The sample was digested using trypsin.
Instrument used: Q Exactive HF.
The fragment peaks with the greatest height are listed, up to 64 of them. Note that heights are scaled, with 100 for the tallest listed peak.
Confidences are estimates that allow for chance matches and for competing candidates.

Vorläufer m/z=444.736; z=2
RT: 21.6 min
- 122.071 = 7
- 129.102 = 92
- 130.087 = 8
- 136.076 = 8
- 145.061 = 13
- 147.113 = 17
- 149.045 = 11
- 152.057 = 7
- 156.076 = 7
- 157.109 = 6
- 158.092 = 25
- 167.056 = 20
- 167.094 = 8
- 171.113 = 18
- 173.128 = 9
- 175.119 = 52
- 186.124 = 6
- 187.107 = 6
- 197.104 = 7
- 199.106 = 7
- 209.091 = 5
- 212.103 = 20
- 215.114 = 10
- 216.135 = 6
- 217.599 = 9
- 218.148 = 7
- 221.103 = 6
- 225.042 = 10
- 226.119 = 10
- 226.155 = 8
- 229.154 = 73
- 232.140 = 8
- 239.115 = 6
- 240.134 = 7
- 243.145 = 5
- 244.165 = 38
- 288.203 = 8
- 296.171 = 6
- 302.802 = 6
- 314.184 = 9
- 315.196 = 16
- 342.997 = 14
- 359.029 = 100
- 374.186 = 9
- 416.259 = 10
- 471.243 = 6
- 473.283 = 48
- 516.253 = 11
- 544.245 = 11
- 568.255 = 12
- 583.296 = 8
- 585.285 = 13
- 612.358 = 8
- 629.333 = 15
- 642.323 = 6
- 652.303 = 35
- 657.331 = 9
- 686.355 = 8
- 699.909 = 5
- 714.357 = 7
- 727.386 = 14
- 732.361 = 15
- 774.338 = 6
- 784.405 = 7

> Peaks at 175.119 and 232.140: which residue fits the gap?
The interval measures 57.021 and matches glycine (G), residue mass 57.021.

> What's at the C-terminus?
Arginine, i.e. R.

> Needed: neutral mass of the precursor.
Result 887.457 Da; calc: (m/z − 1.00728) × 2.

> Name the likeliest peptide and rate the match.
  SGDRGALGR	high, 99%

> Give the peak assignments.
145.061 (b(2)), 157.109 (y(1)-H2O), 158.092 (y(1)-NH3), 175.119 (y(1)), 215.114 (y(2)-NH3), 232.140 (y(2)), 315.196 (y(6)²⁺), 416.259 (y(4)), 473.283 (y(5)), 516.253 (a(6)), 544.245 (b(6)), 612.358 (y(6)-NH3), 629.333 (a(7)), 657.331 (b(7)), 686.355 (a(8)), 714.357 (b(8)), 727.386 (y(7)-NH3), 784.405 (y(8)-NH3)

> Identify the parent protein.
60S ribosomal protein L2 (ALT_6424, A0AAN5YTJ0, Aspergillus lentulus), residues 120 to 128 (other genes whose proteins hold it: 2).

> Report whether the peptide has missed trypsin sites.
1; cleavage was missed after R4.

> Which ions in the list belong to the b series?
b2, b6, b7 and b8.